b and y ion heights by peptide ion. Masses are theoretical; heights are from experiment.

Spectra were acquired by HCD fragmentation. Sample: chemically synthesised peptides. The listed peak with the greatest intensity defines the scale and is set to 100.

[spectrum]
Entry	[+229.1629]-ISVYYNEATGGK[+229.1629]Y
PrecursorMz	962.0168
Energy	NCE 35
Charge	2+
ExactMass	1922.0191
mz: 343.254, relInt: 89, ion: b1
mz: 430.286, relInt: 100, ion: b2
mz: 529.355, relInt: 62, ion: b3
mz: 539.339, relInt: 14, ion: y2
mz: 596.361, relInt: 17, ion: y3
mz: 653.382, relInt: 34, ion: y4
mz: 692.418, relInt: 44, ion: b4
mz: 754.430, relInt: 26, ion: y5
mz: 825.467, relInt: 24, ion: y6
mz: 855.481, relInt: 14, ion: b5
mz: 871.480, relInt: 9, ion: b12^2
mz: 954.509, relInt: 11, ion: y7
mz: 969.524, relInt: 11, ion: b6
mz: 1068.552, relInt: 17, ion: y8
mz: 1098.567, relInt: 14, ion: b7
mz: 1169.604, relInt: 7, ion: b8
mz: 1231.616, relInt: 11, ion: y9
mz: 1270.652, relInt: 3, ion: b9
mz: 1394.679, relInt: 4, ion: y10
mz: 1580.779, relInt: 1, ion: y12

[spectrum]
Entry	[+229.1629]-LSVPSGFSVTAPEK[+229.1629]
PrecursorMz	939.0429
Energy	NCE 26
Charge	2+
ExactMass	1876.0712
mz: 343.254, relInt: 20, ion: b1
mz: 376.276, relInt: 15, ion: y1
mz: 430.286, relInt: 22, ion: b2
mz: 529.355, relInt: 100, ion: b3
mz: 602.371, relInt: 57, ion: y3
mz: 626.407, relInt: 1, ion: b4
mz: 673.408, relInt: 14, ion: y4
mz: 674.869, relInt: 9, ion: y11^2
mz: 713.440, relInt: 4, ion: b5
mz: 724.403, relInt: 4, ion: y12^2
mz: 770.461, relInt: 3, ion: b6
mz: 774.456, relInt: 18, ion: y5
mz: 873.524, relInt: 5, ion: y6
mz: 917.529, relInt: 13, ion: b7
mz: 960.556, relInt: 9, ion: y7
mz: 1004.561, relInt: 4, ion: b8
mz: 1103.630, relInt: 9, ion: b9
mz: 1107.625, relInt: 3, ion: y8
mz: 1164.646, relInt: 4, ion: y9
mz: 1204.677, relInt: 9, ion: b10
mz: 1251.678, relInt: 3, ion: y10
mz: 1275.715, relInt: 22, ion: b11
mz: 1348.731, relInt: 82, ion: y11
mz: 1447.799, relInt: 5, ion: y12
mz: 1501.810, relInt: 6, ion: b13
mz: 1534.831, relInt: 10, ion: y13

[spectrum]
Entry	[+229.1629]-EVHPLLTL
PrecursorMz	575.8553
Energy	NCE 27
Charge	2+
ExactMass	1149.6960
mz: 233.150, relInt: 6, ion: y2
mz: 346.234, relInt: 4, ion: y3
mz: 346.700, relInt: 10, ion: b4^2
mz: 359.213, relInt: 2, ion: b1
mz: 403.242, relInt: 76, ion: b5^2
mz: 458.281, relInt: 5, ion: b2
mz: 459.784, relInt: 100, ion: b6^2
mz: 510.308, relInt: 34, ion: b7^2
mz: 556.370, relInt: 17, ion: y5
mz: 595.340, relInt: 49, ion: b3
mz: 805.477, relInt: 5, ion: b5
mz: 918.561, relInt: 2, ion: b6

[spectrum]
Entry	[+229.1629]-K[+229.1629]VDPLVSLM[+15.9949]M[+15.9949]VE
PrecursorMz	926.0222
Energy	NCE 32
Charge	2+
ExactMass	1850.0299
mz: 148.060, relInt: 2, ion: y1
mz: 247.129, relInt: 2, ion: y2
mz: 394.164, relInt: 25, ion: y3
mz: 541.200, relInt: 17, ion: y4
mz: 555.868, relInt: 49, ion: b6^2
mz: 587.428, relInt: 14, ion: b1
mz: 599.384, relInt: 63, ion: b7^2
mz: 654.284, relInt: 3, ion: y5
mz: 655.926, relInt: 59, ion: b8^2
mz: 686.497, relInt: 11, ion: b2
mz: 729.444, relInt: 100, ion: b9^2
mz: 741.316, relInt: 3, ion: y6
mz: 801.523, relInt: 100, ion: b3
mz: 802.961, relInt: 34, ion: b10^2
mz: 852.496, relInt: 10, ion: b11^2
mz: 898.576, relInt: 1, ion: b4
mz: 1011.660, relInt: 20, ion: b5
mz: 1050.521, relInt: 4, ion: y9
mz: 1110.729, relInt: 39, ion: b6
mz: 1197.761, relInt: 16, ion: b7
mz: 1310.845, relInt: 13, ion: b8
mz: 1457.880, relInt: 4, ion: b9

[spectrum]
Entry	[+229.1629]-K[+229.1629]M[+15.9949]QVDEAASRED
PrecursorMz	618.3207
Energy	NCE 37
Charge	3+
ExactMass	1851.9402
mz: 134.045, relInt: 16, ion: y1
mz: 263.087, relInt: 7, ion: y2
mz: 294.218, relInt: 38, ion: b1^2
mz: 367.735, relInt: 10, ion: b2^2
mz: 419.188, relInt: 10, ion: y3
mz: 431.765, relInt: 22, ion: b3^2
mz: 481.299, relInt: 7, ion: b4^2
mz: 506.221, relInt: 14, ion: y4
mz: 538.812, relInt: 41, ion: b5^2
mz: 577.258, relInt: 17, ion: y5
mz: 587.428, relInt: 12, ion: b1
mz: 603.334, relInt: 38, ion: b6^2
mz: 638.852, relInt: 34, ion: b7^2
mz: 648.295, relInt: 53, ion: y6
mz: 674.371, relInt: 24, ion: b8^2
mz: 717.887, relInt: 10, ion: b9^2
mz: 777.337, relInt: 100, ion: y7
mz: 892.364, relInt: 43, ion: y8
mz: 991.433, relInt: 22, ion: y9
mz: 1119.491, relInt: 12, ion: y10

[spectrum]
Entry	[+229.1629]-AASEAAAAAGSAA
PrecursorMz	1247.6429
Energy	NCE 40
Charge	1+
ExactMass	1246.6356
mz: 161.092, relInt: 1, ion: y2
mz: 301.207, relInt: 55, ion: b1
mz: 372.244, relInt: 45, ion: b2
mz: 459.276, relInt: 43, ion: b3
mz: 588.319, relInt: 100, ion: b4
mz: 659.356, relInt: 84, ion: b5
mz: 730.393, relInt: 66, ion: b6
mz: 801.430, relInt: 33, ion: b7
mz: 872.468, relInt: 11, ion: b8
mz: 943.505, relInt: 2, ion: b9

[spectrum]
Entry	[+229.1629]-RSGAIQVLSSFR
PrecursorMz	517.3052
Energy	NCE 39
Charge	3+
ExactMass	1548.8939
mz: 175.119, relInt: 31, ion: y1
mz: 193.639, relInt: 4, ion: b1^2
mz: 237.155, relInt: 3, ion: b2^2
mz: 265.666, relInt: 3, ion: b3^2
mz: 301.185, relInt: 16, ion: b4^2
mz: 322.187, relInt: 4, ion: y2
mz: 357.727, relInt: 13, ion: b5^2
mz: 386.271, relInt: 1, ion: b1
mz: 409.219, relInt: 10, ion: y3
mz: 421.756, relInt: 100, ion: b6^2
mz: 471.290, relInt: 42, ion: b7^2
mz: 496.251, relInt: 51, ion: y4
mz: 527.832, relInt: 20, ion: b8^2
mz: 530.325, relInt: 2, ion: b3
mz: 571.348, relInt: 13, ion: b9^2
mz: 601.362, relInt: 12, ion: b4
mz: 609.336, relInt: 54, ion: y5
mz: 614.864, relInt: 6, ion: b10^2
mz: 688.398, relInt: 4, ion: b11^2
mz: 708.404, relInt: 33, ion: y6
mz: 714.446, relInt: 9, ion: b5
mz: 836.462, relInt: 15, ion: y7
mz: 842.505, relInt: 11, ion: b6
mz: 941.573, relInt: 2, ion: b7
mz: 949.547, relInt: 2, ion: y8
mz: 1164.637, relInt: 1, ion: y11

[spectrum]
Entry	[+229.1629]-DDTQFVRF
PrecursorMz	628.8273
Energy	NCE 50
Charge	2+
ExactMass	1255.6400
mz: 166.086, relInt: 3, ion: y1
mz: 322.187, relInt: 10, ion: y2
mz: 345.197, relInt: 38, ion: b1
mz: 421.256, relInt: 11, ion: y3
mz: 460.224, relInt: 100, ion: b2
mz: 561.272, relInt: 56, ion: b3
mz: 568.324, relInt: 3, ion: y4
mz: 689.330, relInt: 56, ion: b4
mz: 696.383, relInt: 2, ion: y5
mz: 797.430, relInt: 7, ion: y6
mz: 836.399, relInt: 9, ion: b5
mz: 912.457, relInt: 3, ion: y7

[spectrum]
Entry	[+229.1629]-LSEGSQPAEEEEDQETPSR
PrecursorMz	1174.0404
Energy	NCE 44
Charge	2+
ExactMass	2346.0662
mz: 175.119, relInt: 61, ion: y1
mz: 262.151, relInt: 8, ion: y2
mz: 343.254, relInt: 100, ion: b1
mz: 359.204, relInt: 63, ion: y3
mz: 430.286, relInt: 61, ion: b2
mz: 460.251, relInt: 60, ion: y4
mz: 559.329, relInt: 53, ion: b3
mz: 589.294, relInt: 9, ion: y5
mz: 616.350, relInt: 53, ion: b4
mz: 703.382, relInt: 58, ion: b5
mz: 717.353, relInt: 100, ion: y6
mz: 831.441, relInt: 73, ion: b6
mz: 832.380, relInt: 22, ion: y7
mz: 961.422, relInt: 13, ion: y8
mz: 999.531, relInt: 9, ion: b8
mz: 1090.465, relInt: 14, ion: y9
mz: 1128.573, relInt: 10, ion: b9
mz: 1219.507, relInt: 12, ion: y10
mz: 1257.616, relInt: 4, ion: b10
mz: 1348.550, relInt: 4, ion: y11
mz: 1419.587, relInt: 3, ion: y12
mz: 1516.640, relInt: 16, ion: y13
mz: 1788.752, relInt: 3, ion: y16

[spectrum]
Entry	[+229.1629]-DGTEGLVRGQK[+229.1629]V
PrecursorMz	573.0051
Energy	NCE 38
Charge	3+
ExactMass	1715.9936
mz: 118.086, relInt: 2, ion: y1
mz: 345.197, relInt: 37, ion: b1
mz: 402.219, relInt: 6, ion: b2
mz: 408.766, relInt: 6, ion: y5^2
mz: 458.301, relInt: 3, ion: y6^2
mz: 475.344, relInt: 27, ion: y2
mz: 503.266, relInt: 15, ion: b3
mz: 529.296, relInt: 36, ion: b8^2
mz: 543.353, relInt: 100, ion: y8^2
mz: 557.806, relInt: 4, ion: b9^2
mz: 603.403, relInt: 15, ion: y3
mz: 607.875, relInt: 9, ion: y9^2
mz: 621.836, relInt: 6, ion: b10^2
mz: 632.309, relInt: 42, ion: b4
mz: 658.398, relInt: 10, ion: y10^2
mz: 660.424, relInt: 74, ion: y4
mz: 686.909, relInt: 83, ion: y11^2
mz: 689.330, relInt: 70, ion: b5
mz: 802.414, relInt: 62, ion: b6
mz: 901.483, relInt: 16, ion: b7

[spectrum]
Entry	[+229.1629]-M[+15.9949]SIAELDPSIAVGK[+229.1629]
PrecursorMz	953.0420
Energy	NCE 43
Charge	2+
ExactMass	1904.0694
mz: 376.276, relInt: 44, ion: y1
mz: 377.206, relInt: 15, ion: b1
mz: 433.297, relInt: 100, ion: y2
mz: 464.238, relInt: 14, ion: b2
mz: 532.366, relInt: 39, ion: y3
mz: 577.322, relInt: 5, ion: b3
mz: 603.403, relInt: 34, ion: y4
mz: 648.359, relInt: 4, ion: b4
mz: 716.487, relInt: 9, ion: y5
mz: 777.401, relInt: 5, ion: b5
mz: 803.519, relInt: 5, ion: y6
mz: 900.572, relInt: 44, ion: y7
mz: 1005.512, relInt: 4, ion: b7
mz: 1015.599, relInt: 3, ion: y8
mz: 1128.683, relInt: 2, ion: y9
mz: 1328.762, relInt: 1, ion: y11